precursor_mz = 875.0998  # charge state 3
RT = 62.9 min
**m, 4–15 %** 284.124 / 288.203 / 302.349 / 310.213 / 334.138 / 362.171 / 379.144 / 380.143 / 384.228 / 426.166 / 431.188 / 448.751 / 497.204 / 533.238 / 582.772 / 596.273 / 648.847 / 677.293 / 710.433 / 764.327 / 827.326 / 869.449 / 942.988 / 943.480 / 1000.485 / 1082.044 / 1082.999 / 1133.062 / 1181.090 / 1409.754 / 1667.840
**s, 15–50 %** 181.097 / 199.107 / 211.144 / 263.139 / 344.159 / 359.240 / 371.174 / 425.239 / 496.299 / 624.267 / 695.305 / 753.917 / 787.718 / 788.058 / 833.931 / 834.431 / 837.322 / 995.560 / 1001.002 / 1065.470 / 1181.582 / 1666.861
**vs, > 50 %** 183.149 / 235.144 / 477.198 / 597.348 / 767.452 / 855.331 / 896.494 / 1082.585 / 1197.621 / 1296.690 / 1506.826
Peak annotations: [(288.20, "y2"), (359.24, "y3"), (496.30, "y4"), (597.35, "y5"), (710.43, "y6"), (767.45, "y7"), (384.23, "y7++"), (896.49, "y8"), (448.75, "y8++"), (995.56, "y9"), (1082.59, "y10"), (1197.62, "y11"), (1296.69, "y12"), (648.85, "y12++"), (1506.83, "y14"), (753.92, "y14++"), (1666.86, "y15"), (833.93, "y15++"), (869.45, "y16++"), (942.99, "y17++"), (1181.09, "y21++"), (787.72, "y21+++"), (263.14, "b2"), (235.14, "a2"), (181.10, "PT-H2O internal"), (183.15, "PI-CO internal"), (199.11, "PT internal"), (211.14, "PI internal"), (310.21, "PIV internal"), (334.14, "DFA internal"), (344.16, "YPT-H2O internal"), (362.17, "YPT internal"), (371.17, "C[+57.0215]PI internal"), (379.14, "FAC[+57.0215] internal"), (380.14, "TYD internal"), (425.24, "PIVD internal"), (426.17, "YDF internal"), (477.20, "PTYD internal"), (497.20, "YDFA internal"), (624.27, "PTYDF internal"), (695.31, "PTYDFA internal"), (788.06, "y21+++ iso1"), (834.43, "y15++ iso1")]
Likeliest peptide: VYPTYDFAC[+57.0215]PIVDSVEGITHALR - 0.99
Calculated monoisotopic mass: 2622.2788 Da; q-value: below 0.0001; Protein: glutamate--tRNA ligase (QR46_2235, A0A132NUP5); Residues: 360-382; Measured neutral mass: 2622.278 Da; Order taken from the database: V1-Y2, P3-D6, P10-I11, L22-R23

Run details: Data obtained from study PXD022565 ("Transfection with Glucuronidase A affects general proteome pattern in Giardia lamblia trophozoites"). Organism of origin: Giardia duodenalis assemblage B. The sample: strain: WBC6; material: trophozoites; genotype: wild type (untransfected); medium: modified TYI-S-33. Digestion protease: trypsin. Mass spectrometer: Q Exactive HF. Fragmentation method: HCD.